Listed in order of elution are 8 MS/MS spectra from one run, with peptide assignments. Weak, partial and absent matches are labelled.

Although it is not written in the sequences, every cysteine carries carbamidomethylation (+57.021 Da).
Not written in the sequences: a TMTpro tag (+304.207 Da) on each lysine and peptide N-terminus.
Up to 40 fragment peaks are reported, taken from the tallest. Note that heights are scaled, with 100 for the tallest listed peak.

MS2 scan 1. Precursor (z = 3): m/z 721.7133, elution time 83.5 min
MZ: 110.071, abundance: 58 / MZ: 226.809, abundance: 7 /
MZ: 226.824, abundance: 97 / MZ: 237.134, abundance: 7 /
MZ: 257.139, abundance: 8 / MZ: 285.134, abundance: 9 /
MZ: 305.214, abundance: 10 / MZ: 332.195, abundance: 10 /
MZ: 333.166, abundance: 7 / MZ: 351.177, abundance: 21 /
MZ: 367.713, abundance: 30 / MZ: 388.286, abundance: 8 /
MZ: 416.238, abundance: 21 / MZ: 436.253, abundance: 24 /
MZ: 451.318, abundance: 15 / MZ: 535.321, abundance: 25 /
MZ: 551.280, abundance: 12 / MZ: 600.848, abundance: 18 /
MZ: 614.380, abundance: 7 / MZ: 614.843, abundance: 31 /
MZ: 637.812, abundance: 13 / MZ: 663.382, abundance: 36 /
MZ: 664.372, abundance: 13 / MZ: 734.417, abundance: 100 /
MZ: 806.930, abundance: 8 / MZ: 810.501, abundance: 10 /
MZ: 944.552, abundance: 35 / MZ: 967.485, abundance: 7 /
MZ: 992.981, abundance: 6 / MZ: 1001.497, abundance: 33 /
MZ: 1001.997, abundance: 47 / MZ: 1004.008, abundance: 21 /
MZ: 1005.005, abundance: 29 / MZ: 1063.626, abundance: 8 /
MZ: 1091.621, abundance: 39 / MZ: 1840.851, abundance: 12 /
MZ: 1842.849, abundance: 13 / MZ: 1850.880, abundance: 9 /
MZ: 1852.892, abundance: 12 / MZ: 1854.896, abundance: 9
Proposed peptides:
#1 MDLVSVSTDYAGFK with a sodium ion in place of a proton (+21.982 Da); the site is not settled, tentative
Assignments: 305.21 cleaved tag | 436.25 b(1) | 451.32 y(1) | 551.28 b(2) | 806.93 y(12)++

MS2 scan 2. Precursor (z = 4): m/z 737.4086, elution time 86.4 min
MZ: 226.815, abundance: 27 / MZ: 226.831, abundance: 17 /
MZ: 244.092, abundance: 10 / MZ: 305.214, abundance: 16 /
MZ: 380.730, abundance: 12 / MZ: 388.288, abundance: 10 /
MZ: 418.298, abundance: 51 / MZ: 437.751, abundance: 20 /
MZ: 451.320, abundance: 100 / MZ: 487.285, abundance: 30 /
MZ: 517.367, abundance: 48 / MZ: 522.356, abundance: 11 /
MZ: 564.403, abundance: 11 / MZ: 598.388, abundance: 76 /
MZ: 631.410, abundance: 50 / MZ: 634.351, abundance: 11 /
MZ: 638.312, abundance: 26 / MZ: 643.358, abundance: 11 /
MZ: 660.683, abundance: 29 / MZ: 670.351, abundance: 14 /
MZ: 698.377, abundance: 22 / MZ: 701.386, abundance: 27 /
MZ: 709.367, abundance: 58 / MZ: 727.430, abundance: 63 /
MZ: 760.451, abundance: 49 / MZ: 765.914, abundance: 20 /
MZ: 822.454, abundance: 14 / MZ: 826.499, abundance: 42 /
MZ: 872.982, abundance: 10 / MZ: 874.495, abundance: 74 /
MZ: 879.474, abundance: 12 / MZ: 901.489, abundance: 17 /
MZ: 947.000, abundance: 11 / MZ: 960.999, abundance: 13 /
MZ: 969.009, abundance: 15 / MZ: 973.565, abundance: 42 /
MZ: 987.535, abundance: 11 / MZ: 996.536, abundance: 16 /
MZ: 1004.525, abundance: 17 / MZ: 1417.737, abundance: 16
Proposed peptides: unassigned

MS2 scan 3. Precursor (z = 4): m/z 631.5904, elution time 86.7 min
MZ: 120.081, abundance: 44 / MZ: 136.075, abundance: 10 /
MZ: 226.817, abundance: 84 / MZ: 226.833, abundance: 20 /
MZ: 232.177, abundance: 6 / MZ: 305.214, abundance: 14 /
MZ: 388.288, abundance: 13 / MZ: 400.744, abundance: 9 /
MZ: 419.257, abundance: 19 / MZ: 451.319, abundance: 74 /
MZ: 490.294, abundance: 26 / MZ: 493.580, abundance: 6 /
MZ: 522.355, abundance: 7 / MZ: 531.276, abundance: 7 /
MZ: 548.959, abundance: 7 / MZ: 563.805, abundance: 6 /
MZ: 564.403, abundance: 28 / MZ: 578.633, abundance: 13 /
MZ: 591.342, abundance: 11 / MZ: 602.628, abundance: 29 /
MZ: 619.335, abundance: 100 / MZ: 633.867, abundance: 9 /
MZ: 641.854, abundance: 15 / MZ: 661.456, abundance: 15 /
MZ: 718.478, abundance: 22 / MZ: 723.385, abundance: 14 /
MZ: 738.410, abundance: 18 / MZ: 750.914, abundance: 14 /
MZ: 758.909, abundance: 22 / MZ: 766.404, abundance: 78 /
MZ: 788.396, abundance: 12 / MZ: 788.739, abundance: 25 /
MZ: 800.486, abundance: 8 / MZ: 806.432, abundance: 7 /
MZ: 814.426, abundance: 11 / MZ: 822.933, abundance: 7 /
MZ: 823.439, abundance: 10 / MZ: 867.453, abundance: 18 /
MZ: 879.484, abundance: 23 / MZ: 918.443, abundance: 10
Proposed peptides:
#1 NAEFLQAYGVAIADGPLK + a calcium ion in place of two protons (+37.947 Da) (site open), fairly confident
Assignments: 120.08 F immonium | 136.08 Y immonium | 305.21 cleaved tag | 419.26 b(1) | 451.32 y(1) | 490.29 b(2) | 563.81 y(8)++ | 564.40 y(2) | 591.34 a(3) | 619.34 b(3) | 641.85 y(10)++ | 661.46 y(3) | 718.48 y(4) | 723.39 y(11)++ | 738.41 a(4) | 758.91 y(12)++ | 766.40 b(4) | 814.43 y(13)-NH3++ | 822.93 y(13)++ | 823.44 y(13)++ isotope | 879.48 b(5)

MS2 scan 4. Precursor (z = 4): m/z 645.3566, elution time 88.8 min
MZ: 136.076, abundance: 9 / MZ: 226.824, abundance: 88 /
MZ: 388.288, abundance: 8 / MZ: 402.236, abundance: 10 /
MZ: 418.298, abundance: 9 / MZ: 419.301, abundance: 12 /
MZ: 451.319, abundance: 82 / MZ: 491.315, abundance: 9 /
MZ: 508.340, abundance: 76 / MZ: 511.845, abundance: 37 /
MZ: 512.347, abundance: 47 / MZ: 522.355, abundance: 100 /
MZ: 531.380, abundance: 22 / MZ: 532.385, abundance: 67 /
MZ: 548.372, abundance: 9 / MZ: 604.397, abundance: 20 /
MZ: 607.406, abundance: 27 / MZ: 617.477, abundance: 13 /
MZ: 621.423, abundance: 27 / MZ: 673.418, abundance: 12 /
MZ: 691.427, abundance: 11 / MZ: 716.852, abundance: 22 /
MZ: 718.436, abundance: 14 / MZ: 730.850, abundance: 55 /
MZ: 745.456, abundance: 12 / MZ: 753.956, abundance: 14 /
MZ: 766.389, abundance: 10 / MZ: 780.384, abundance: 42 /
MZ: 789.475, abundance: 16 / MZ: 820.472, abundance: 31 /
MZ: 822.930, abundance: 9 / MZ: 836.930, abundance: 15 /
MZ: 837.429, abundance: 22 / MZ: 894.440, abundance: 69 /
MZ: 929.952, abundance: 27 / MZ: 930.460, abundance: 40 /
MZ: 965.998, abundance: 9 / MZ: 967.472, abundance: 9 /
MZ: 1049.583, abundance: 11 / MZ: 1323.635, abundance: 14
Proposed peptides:
#1 EVDW(+31.99)TQLDHVIDAVVAK, leaning
Assignments: 451.32 y(1) | 522.36 y(2) | 604.40 y(3)-NH3 | 621.42 y(3) | 730.85 b(9)++ | 780.38 b(10)++ | 836.93 b(11)++ | 837.43 b(11)++ isotope | 894.44 b(12)++ | 929.95 b(13)++ | 930.46 b(13)++ isotope | 967.47 b(5) | 1323.64 b(8)

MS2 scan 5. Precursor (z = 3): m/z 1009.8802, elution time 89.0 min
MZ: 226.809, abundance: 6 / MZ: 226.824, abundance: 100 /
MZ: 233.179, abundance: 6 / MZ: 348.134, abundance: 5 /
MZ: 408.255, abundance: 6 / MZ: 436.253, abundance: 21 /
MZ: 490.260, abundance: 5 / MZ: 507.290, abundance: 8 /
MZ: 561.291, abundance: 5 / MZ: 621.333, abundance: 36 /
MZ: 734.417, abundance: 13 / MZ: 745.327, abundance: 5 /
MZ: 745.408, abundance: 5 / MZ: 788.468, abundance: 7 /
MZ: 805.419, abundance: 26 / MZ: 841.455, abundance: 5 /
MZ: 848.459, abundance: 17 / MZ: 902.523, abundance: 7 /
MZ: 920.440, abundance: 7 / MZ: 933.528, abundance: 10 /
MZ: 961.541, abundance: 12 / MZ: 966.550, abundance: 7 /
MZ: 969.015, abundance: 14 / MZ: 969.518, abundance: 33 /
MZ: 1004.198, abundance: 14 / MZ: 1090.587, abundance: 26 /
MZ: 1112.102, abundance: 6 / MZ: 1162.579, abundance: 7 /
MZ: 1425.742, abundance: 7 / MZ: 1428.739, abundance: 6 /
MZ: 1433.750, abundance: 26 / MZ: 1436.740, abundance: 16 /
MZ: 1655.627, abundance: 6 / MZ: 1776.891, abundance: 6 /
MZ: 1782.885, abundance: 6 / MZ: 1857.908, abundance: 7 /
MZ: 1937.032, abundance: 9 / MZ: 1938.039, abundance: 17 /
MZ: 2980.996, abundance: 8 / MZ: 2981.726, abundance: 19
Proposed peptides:
#1 MANINLEPGTSKLEDMIASVER via the M+1 peak, confident
Bond coverage: 13 of 21 | From protein: Predicted Zn-dependent protease (Bd0700, Q6MPY8) | Location: 355-376
Assignments: 408.26 a(1) | 436.25 b(1) | 490.26 y(4) | 507.29 b(2) | 561.29 y(5) | 621.33 b(3) | 734.42 b(4) | 805.42 y(7) | 841.46 y(12)++ | 848.46 b(5) | 920.44 y(8) | 961.54 b(6) | 969.02 y(15)++ | 969.52 y(15)++ isotope | 1090.59 b(7) | 1162.58 y(10) | 1937.03 y(15) | 1938.04 y(15) isotope

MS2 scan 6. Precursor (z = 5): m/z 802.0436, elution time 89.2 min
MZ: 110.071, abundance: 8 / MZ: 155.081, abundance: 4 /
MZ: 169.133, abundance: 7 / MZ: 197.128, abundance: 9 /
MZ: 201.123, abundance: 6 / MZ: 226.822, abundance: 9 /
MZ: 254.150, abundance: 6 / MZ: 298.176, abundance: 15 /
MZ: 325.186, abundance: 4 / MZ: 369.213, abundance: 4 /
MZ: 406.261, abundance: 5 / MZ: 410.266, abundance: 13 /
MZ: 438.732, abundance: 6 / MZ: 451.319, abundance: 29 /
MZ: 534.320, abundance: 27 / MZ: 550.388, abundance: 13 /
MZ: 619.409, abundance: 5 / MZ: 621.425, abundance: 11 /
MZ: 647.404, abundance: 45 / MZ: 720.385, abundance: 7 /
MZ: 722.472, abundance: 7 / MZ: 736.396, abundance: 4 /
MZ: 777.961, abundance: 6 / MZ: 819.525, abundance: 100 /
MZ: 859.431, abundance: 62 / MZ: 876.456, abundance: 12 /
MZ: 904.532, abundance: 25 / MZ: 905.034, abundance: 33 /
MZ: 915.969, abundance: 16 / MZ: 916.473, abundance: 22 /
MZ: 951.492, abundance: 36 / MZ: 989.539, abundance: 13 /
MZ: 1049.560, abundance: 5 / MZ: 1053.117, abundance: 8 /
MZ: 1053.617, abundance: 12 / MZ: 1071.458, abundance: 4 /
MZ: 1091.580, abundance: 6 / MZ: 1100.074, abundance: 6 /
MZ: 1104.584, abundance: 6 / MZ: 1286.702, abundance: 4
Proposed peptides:
#1 TQLPSGSELSLYDIAPVTPGVAVDLSHIPTAVK and a sodium ion in place of a proton (+21.982 Da), position not fixed by the fragments, tentative
Assignments: 110.07 H immonium | 155.08 int(PG) | 169.13 int(PV-CO) | 197.13 int(PV) | 201.12 int(LS) | 254.15 int(PGV) | 298.18 int(LPS) | 325.19 int(PGVA) | 369.21 int(APVT) | 406.26 b(1) | 410.27 y(5)++ | 451.32 y(1) | 534.32 b(2) | 550.39 y(2) | 619.41 a(3) | 621.43 y(3) | 647.40 b(3) | 722.47 y(4) | 777.96 y(12)++ | 819.53 y(5) | 904.53 y(15)++ | 905.03 y(15)++ isotope | 1053.12 y(18)++ | 1053.62 y(18)++ isotope

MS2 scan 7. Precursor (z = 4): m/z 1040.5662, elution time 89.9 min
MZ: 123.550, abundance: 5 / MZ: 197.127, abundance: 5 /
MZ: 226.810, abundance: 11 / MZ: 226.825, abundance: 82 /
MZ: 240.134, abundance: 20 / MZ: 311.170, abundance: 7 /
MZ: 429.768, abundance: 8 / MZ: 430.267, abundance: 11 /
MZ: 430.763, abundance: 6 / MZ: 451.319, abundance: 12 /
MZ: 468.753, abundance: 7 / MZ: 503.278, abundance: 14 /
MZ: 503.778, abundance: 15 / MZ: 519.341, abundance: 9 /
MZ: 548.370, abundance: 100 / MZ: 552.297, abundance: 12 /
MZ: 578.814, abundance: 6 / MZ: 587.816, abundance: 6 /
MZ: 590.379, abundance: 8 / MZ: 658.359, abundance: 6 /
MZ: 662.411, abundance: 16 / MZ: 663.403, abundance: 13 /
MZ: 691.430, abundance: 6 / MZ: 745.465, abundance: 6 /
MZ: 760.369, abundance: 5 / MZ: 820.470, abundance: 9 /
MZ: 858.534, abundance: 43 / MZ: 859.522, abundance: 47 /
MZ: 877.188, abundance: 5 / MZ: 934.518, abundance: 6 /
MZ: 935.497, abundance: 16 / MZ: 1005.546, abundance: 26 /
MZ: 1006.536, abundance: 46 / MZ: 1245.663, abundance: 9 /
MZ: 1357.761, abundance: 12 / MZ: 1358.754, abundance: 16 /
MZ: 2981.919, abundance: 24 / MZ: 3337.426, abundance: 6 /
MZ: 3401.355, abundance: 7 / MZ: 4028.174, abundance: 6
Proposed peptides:
#1 TIATEN(+0.98)APAAIGPYVQGVDLGNMIITSGQIPVNPK, fairly confident
Precursor mass error: -4.2 ppm | Bond coverage: 12 of 34
Assignments: 197.13 int(PV) | 240.13 int(APA) | 311.17 int(PVN) | 429.77 y(5)++ | 451.32 y(1) | 519.34 b(2) | 548.37 y(2) | 590.38 b(3) | 662.41 y(3) | 691.43 b(4) | 820.47 b(5) | 858.53 y(5) | 935.50 b(6) | 1006.54 b(7) | 1245.66 b(10) | 1358.75 b(11)

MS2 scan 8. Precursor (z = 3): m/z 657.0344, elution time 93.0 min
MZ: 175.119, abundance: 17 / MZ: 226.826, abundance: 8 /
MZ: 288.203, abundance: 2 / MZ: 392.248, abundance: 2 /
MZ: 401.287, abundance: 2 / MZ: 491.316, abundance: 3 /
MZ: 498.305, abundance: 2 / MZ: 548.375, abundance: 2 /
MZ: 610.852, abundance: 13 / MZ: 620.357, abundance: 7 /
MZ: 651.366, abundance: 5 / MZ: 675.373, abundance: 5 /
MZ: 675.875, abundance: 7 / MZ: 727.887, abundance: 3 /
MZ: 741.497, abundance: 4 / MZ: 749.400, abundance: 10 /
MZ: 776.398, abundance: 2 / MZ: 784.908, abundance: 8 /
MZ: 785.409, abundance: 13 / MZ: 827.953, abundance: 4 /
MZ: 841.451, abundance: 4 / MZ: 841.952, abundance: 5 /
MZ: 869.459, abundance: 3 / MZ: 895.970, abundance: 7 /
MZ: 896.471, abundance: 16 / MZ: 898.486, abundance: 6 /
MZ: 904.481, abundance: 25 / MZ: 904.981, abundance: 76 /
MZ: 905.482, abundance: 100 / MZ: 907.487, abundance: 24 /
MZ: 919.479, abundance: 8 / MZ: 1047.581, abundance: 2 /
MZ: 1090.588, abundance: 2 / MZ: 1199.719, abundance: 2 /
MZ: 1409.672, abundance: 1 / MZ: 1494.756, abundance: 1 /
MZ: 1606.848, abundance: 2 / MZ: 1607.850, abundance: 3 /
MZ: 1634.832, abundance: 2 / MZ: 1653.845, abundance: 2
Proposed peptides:
#1 SVEELNTELLNLLR plus a sodium ion in place of a proton (+21.982 Da), site not determined, fairly confident
Assignments: 175.12 y(1) | 288.20 y(2) | 392.25 b(1) | 401.29 y(3) | 491.32 b(2) | 498.31 y(4)-NH3 | 610.85 y(10)++ | 620.36 b(3) | 675.37 y(11)++ | 675.88 y(11)++ isotope | 741.50 y(6) | 749.40 b(4) | 1090.59 y(9)-NH3

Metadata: Cleavage enzyme: trypsin. Data were collected on Orbitrap Fusion Lumos.